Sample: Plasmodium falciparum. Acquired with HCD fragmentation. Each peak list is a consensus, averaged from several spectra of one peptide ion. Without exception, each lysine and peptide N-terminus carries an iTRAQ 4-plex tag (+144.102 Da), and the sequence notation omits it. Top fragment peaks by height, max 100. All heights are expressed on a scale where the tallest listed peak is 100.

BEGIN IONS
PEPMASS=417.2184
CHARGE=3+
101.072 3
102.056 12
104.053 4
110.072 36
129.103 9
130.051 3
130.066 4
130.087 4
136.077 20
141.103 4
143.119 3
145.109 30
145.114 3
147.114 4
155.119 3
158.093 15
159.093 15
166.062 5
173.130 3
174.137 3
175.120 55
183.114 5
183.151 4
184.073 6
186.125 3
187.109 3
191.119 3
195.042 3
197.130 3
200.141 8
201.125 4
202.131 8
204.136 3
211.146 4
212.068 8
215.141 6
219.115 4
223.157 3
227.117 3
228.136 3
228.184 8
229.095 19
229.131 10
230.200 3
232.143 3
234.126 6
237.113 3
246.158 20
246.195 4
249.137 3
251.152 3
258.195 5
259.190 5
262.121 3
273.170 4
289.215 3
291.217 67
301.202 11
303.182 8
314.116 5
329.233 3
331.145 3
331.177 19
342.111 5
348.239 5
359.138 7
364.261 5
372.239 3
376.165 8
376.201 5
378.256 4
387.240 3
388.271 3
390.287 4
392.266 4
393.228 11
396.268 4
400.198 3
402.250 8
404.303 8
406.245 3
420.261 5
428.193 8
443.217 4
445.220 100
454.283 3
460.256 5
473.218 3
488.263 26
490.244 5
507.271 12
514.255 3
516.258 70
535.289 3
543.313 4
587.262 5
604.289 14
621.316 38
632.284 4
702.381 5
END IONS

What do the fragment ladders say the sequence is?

The precursor ion at m/z 417.2184 carries charge 3+, so its neutral mass is 1248.633 Da.

y ions in order from the C-terminus, measured from water plus a proton (19.018):
y1 175.120: +156.102 = R
y2 246.158: +71.038 = A
y3 393.228: +147.070 = F
y4 507.271: +114.043 = N
y5 621.316: +114.045 = N
From the final y ion to the full peptide (MH+): 628.32 = a gap, not read here

Start at 1.007 (a proton) and follow the b series from the N-terminus:
b1 202.131: +201.124 = G with the terminal +144.10
b2 331.177: +129.046 = E
b3 445.220: +114.043 = N
b4 516.258: +71.038 = A

The complement of y 621.316 lies 113.07 from b 516.258: L/I

The peptide comes out as GENAINNFAR, calculated mass 1248.633 Da. Telling L from I takes more than these masses.

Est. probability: 99%
Fragment annotation:
102.056	immonium E
145.109	cleaved tag
158.093	y1-NH3
174.137	a1
175.120	y1
191.119	internal-FA-CO
200.141	internal-IN-CO
202.131	b1
219.115	internal-FA
228.136	internal-IN
229.095	internal-NN
229.131	y2-NH3
234.126	internal-NF-CO
246.158	y2
262.121	internal-NF
303.182	a2
331.177	b2
376.165	internal-NNF
376.201	y3-NH3
393.228	y3
428.193	b3-NH3
445.220	b3
488.263	a4
490.244	y4-NH3
507.271	y4
516.258	b4
604.289	y5-NH3
621.316	y5